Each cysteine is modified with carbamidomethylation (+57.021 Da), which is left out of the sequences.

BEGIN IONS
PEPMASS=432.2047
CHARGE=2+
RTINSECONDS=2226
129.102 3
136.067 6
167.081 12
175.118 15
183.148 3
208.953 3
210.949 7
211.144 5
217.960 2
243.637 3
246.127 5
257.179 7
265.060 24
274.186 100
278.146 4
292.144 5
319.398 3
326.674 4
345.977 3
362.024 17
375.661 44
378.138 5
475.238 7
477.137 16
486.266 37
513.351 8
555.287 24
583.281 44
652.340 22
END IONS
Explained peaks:
- y(2), 274.186
- y(6)^2+, 375.661
- y(4), 486.266
- internal PS(ph), 265.060
- y(5)-H3PO4, 555.287
- y(6)-H3PO4, 652.340
- internal PS(ph)PD, 477.137
- y(1), 175.118
- b(3), 378.138
- b(2), 211.144
- y(6)-H3PO4^2+, 326.674
- y(5)-H3PO4^2+, 278.146
- a(2), 183.148
- y(4)^2+, 243.637
Proposed peptide: LPS(ph)PDVR
Probability correct: 99%
Formula: C34H59N10O14P | Calculated monoisotopic mass: 862.3950 Da | Precursor error: -0.2 ppm | Cleavages seen: 5 of 6 | Protein match: Uncharacterized protein C1orf198 (C1orf198, Q9H425) | Residues: 287-293 | Taxon: Homo sapiens | Precursor neutral mass: 862.395 Da | Residues the ladder does not order: P4-D5

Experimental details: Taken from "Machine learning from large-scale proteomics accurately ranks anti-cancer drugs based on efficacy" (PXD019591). Organism: Homo sapiens. The sample: material: cancer cell line. Protease used: trypsin. Which instrument? Q Exactive Plus.